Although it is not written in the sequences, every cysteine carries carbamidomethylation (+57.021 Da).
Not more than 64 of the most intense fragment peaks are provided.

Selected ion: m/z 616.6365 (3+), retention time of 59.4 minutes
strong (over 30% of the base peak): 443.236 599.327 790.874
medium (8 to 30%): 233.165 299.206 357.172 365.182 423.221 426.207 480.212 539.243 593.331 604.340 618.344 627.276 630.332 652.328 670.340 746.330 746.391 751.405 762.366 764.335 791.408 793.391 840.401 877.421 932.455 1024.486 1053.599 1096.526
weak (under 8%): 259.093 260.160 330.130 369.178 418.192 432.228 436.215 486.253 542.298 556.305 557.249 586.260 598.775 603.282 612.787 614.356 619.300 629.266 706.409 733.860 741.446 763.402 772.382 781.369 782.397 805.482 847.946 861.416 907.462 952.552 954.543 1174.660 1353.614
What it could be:
- EAIDQIVM[Oxidation]ADFGVPGNR (prob. 99%)
Modified residues: oxidation on M8; Calculated mass: 1846.8883 Da; Precursor neutral mass: 1846.888 Da; Order not shown by the fragments: E1-Q5, V7-M8, P14-R17
Fragment assignments: y7-NH3²⁺ 365.182, y4-NH3 426.207, y4 443.236, b5-H2O 539.243, y5 542.298, b5 557.249, y6 599.327, b6-H2O 652.328, b6 670.340, y7 746.391, b7-H2O 751.405, y8 861.416, y9 932.455

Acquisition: Sample source (organism): Arabidopsis thaliana. Sample conditions: extract: IgG bead affinity purification, in-gel tryptic digest. The proteins had been digested by trypsin. The instrument in this experiment was maXis.